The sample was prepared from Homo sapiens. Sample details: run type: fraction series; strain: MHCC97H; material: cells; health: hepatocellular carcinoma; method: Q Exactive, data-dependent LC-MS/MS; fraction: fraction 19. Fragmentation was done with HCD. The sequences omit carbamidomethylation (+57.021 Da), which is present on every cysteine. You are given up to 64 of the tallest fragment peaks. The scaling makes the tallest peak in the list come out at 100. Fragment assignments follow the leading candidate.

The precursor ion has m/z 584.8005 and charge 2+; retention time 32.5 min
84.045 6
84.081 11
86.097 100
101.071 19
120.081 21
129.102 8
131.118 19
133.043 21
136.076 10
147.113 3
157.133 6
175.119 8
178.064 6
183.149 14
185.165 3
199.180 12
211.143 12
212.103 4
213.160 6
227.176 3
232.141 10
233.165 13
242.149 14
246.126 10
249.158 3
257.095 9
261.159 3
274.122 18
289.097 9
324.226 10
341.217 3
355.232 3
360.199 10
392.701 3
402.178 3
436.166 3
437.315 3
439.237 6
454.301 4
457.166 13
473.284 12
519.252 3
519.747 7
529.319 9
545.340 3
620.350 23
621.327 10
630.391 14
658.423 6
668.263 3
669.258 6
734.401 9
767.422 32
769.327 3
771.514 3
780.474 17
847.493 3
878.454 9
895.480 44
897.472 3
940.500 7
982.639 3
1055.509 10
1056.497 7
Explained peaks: y1 +R = 175.119 | y2 +G = 232.141 | y3 +Q = 360.199 | y4 +L = 473.284 | y5 +F = 620.350 | y6 +F = 767.422 | y7 +Q = 895.480 | y8 +C = 1055.509 | b2 +IC = 274.122 | b3 +Q = 402.178 | y7-NH3 = 878.454 | y8-NH3++ = 519.747 | a2 = 246.126 | internal FL-CO = 233.165 | internal LQ = 242.149 | internal FL = 261.159 | internal CQ = 289.097 | internal CQF = 436.166 | imm Q-NH3 = 84.045 | imm L/I = 86.097 | imm Q = 101.071 | imm F = 120.081 | imm C(cam) = 133.043
Assignment: ICQFFLQGR - 0.99
PTMs: only the fixed ones
Error: +0.5 ppm
Share of listed intensity explained: 59%
Cleavages seen: 8 of 8
Species: Homo sapiens
Neutral mass: 1167.586 Da
Order not fixed by the main ion series: none